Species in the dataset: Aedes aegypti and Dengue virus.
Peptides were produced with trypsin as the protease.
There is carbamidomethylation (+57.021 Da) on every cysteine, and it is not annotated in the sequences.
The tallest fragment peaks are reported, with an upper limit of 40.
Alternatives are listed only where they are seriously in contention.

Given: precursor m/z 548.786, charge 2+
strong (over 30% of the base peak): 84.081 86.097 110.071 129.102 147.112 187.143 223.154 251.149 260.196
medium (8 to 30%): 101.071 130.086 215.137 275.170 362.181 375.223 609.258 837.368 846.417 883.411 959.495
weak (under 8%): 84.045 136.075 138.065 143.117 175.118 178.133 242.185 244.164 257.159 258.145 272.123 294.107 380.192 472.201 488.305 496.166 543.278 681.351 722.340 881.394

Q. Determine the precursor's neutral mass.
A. A neutral mass of 1095.557 Da follows from (m/z − 1.00728) × 2.

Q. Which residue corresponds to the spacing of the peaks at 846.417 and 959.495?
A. They sit 113.078 apart, and that matches leucine or isoleucine (L/I) (residue mass 113.084).

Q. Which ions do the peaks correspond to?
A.
y1+	147.112
y2+	260.196
y3+	375.223
y4+	488.305
y7+	846.417
y8+	959.495
b2+	251.149
b3+	380.192
b5+	609.258
b6+	722.340
b7+	837.368
y1-H2O+	129.102
y1-NH3+	130.086
y2-H2O+	242.185
b3-H2O+	362.181
a2+	223.154
internal LEND	472.201
immonium E-H2O	84.045
immonium K-NH3	84.081
immonium L/I	86.097
immonium H	110.071

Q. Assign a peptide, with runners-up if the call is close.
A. HLENDIDLK
Assignment confidence: very high, 99%

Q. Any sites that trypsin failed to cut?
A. No missed sites.

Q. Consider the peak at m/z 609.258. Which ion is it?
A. The signal at m/z 609.258 corresponds to b5+, namely the first 5 residues (HLEND), charge 1+.